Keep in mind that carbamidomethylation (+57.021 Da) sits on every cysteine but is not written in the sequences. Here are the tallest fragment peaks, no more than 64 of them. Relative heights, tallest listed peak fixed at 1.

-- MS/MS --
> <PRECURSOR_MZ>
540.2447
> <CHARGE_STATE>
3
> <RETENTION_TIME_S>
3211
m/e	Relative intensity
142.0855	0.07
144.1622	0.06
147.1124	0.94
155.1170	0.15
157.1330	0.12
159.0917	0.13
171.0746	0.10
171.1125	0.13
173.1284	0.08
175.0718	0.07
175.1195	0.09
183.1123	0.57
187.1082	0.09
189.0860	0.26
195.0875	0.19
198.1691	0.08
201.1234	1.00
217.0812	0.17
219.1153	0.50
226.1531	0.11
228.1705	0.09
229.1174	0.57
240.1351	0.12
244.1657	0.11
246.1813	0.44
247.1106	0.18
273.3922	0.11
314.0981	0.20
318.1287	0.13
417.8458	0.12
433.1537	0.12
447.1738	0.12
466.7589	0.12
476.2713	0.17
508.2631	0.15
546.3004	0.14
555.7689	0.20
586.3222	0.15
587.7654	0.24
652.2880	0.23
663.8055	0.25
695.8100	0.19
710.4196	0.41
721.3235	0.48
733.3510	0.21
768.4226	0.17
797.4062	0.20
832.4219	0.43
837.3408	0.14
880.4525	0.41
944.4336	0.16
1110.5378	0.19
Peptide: LDSETEM[Oxidation]NHNWVK, 0.99
Chemical formula: C68H103N19O25S
Precursor error: +1.8 ppm
Intensity explained: 44%
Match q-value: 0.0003
Observed mass: 1617.712 Da
Ions assigned:
147.1124: y1
159.0917: immonium W
201.1234: a2
228.1705: y2-H2O
229.1174: b2
246.1813: y2
318.1287: int. SET
433.1537: int. DSET
447.1738: int. SETE
546.3004: y4
555.7689: y9-CH4SO++
587.7654: y9++
652.2880: y10++
663.8055: y11-CH4SO++
695.8100: y11++
797.4062: y6
944.4336: y7

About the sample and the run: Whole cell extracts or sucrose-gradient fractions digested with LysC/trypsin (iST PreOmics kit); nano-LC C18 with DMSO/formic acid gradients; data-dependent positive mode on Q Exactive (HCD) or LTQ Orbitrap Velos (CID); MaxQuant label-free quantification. Conditions of this sample: organism: Bdellovibrio bacteriovorus; material: cells; extract: whole cell extract; method: Q Exactive, HCD, 120 min gradient. Proteolytic enzyme: trypsin. The spectra were recorded with HCD fragmentation.